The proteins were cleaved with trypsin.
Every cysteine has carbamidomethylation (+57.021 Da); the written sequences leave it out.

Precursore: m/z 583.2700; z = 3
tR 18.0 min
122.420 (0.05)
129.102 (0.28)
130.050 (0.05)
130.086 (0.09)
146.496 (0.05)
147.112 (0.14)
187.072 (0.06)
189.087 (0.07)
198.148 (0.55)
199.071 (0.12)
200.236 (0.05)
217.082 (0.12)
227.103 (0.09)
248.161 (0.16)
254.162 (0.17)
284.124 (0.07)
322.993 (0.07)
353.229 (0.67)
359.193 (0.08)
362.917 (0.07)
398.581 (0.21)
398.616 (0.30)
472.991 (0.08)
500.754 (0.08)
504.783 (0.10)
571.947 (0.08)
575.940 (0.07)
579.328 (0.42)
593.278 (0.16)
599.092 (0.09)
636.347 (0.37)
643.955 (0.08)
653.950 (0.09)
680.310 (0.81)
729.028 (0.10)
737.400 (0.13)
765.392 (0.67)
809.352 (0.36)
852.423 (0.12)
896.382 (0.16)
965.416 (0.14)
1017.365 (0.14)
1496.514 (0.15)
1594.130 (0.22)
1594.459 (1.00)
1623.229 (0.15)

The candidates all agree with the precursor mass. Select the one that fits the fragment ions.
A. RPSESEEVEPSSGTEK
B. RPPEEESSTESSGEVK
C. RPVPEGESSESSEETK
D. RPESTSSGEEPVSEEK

RPVPEGESSESSEETK, listed as C.

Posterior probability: 99%
Annotated peaks: 147.11 -> y1, 248.16 -> y2, 593.28 -> y5, 680.31 -> y6, 809.35 -> y7, 896.38 -> y8, 254.16 -> b2, 353.23 -> b3, 579.33 -> b5, 636.35 -> b6, 765.39 -> b7, 852.42 -> b8, 129.10 -> y1-H2O, 130.09 -> y1-NH3, 359.19 -> y3-H2O, 965.42 -> y9-H2O, 187.07 -> int(EG), 189.09 -> int(ES-CO), 199.07 -> int(ES-H2O), 217.08 -> int(ES), 227.10 -> int(PE), 284.12 -> int(PEG)